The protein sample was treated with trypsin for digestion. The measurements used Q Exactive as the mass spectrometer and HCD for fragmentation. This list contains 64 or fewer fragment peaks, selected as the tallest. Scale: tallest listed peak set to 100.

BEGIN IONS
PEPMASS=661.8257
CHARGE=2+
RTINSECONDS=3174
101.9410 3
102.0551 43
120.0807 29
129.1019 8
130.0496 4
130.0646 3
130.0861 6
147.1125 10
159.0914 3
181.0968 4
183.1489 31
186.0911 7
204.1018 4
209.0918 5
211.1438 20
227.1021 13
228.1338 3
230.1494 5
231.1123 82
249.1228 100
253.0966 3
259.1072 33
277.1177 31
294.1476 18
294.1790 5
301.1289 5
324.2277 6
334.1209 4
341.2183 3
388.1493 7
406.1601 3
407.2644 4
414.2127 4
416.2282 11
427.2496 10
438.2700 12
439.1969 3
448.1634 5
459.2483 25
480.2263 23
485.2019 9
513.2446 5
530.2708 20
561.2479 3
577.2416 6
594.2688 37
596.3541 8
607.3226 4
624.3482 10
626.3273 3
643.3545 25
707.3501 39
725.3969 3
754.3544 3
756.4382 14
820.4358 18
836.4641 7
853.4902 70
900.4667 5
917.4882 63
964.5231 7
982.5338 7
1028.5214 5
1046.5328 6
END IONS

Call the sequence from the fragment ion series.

Precursor record: m/z 661.8257 | charge 2+ | neutral mass 1321.637 Da.

The y series goes from the C-terminus, and its starting value is water plus a proton (19.018):
y1 147.1125: +128.0947 = K
y2 294.1476: +147.0351 = M(+15.99)
y3 480.2263: +186.0787 = W
y4 594.2688: +114.0425 = N
y5 707.3501: +113.0813 = L/I
y6 820.4358: +113.0857 = L/I
y7 917.4882: +97.0524 = P
y8 1046.5328: +129.0446 = E
Subtracting the last y ion from MH+: 276.11 = a gap (could be E + F, in either order)

b ladder from the N-terminus, baseline proton = 1.007:
b2 277.1177: +276.1104 = a gap (could be E + F, in either order)
b3 406.1601: +129.0424 = E

So far the sequence reads {276.1104}EPLLNWM[+15.9949]K, with masses in place of the unread parts. L is written for L/I.

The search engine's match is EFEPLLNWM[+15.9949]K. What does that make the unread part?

Gap 276.1104 -> EF (276.111)
Total: 1321.638 Da calculated, 1321.637 Da from the precursor.

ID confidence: confident
Fragment matches: a1 at 102.0551, imm(F) at 120.0807, y1-H2O at 129.1019, y1-NH3 at 130.0861, y1 at 147.1125, imm(W) at 159.0914, int. PL-CO at 183.1489, int. EP-H2O at 209.0918, int. PL at 211.1438, int. EP at 227.1021, int. LN at 228.1338, y2-CH4SO at 230.1494, a2 at 249.1228, b2-H2O at 259.1072, b2 at 277.1177, y2 at 294.1476, int. NW at 301.1289, int. PLL at 324.2277, int. WM[+15.9949] at 334.1209, int. LLN at 341.2183, b3-H2O at 388.1493, b3 at 406.1601, int. LNW at 414.2127, y3-CH4SO at 416.2282, y7-CH4SO^2+ at 427.2496, int. PLLN at 438.2700, int. NWM[+15.9949] at 448.1634, y7^2+ at 459.2483, y3 at 480.2263, b4-H2O at 485.2019, y4-CH4SO at 530.2708, int. LNWM[+15.9949] at 561.2479, y4-NH3 at 577.2416, y4 at 594.2688, int. PLLNW at 624.3482, y5-CH4SO at 643.3545, y5 at 707.3501, y6-CH4SO at 756.4382, y6 at 820.4358, y7-CH4SO at 853.4902, y7-NH3 at 900.4667, y7 at 917.4882, y8-CH4SO at 982.5338, y8-H2O at 1028.5214, y8 at 1046.5328